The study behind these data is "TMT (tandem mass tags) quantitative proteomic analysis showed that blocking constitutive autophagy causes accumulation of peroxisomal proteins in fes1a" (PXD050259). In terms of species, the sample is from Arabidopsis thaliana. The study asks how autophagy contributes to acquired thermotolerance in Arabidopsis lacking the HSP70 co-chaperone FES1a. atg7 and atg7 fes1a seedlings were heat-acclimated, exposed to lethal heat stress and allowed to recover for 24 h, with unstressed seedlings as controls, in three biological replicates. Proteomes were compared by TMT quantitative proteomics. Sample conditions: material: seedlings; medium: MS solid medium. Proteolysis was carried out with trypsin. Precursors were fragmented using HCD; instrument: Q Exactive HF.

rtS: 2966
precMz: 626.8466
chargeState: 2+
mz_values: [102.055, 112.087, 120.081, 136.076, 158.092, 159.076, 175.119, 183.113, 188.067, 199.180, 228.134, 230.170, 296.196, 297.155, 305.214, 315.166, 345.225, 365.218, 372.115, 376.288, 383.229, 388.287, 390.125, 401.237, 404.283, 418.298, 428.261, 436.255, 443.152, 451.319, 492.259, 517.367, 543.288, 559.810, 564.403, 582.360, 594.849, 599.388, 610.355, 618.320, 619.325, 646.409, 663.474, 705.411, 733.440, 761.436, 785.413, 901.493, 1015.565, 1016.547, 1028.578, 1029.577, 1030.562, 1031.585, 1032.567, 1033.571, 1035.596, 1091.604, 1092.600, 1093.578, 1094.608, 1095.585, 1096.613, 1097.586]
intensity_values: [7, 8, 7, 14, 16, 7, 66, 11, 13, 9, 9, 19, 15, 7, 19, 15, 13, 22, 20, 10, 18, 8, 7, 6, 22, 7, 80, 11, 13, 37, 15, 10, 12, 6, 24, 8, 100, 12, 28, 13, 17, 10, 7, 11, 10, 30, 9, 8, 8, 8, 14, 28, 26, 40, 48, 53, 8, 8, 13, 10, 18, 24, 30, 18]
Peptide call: (tmtpro)-VLEDM(ox)GLR
Probability correct: 99%
Calculated monoisotopic mass: 1251.6818 Da
Error: -2.5 ppm
Intensity explained: 37%
Cleavages seen: 6 of 7
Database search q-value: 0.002
Order not fixed by the main ion series: G6-L7
Annotation:
102.06,imm E
112.09,imm R-17
158.09,y1-17
175.12,y1
305.21,cleaved tag
345.23,y3
376.29,a1
404.28,b1
428.26,y4-64
492.26,y4
517.37,b2
543.29,y5-64
594.85,p-64^2+
646.41,b3
733.44,a4
761.44,b4
785.41,y7-64
901.49,b6-64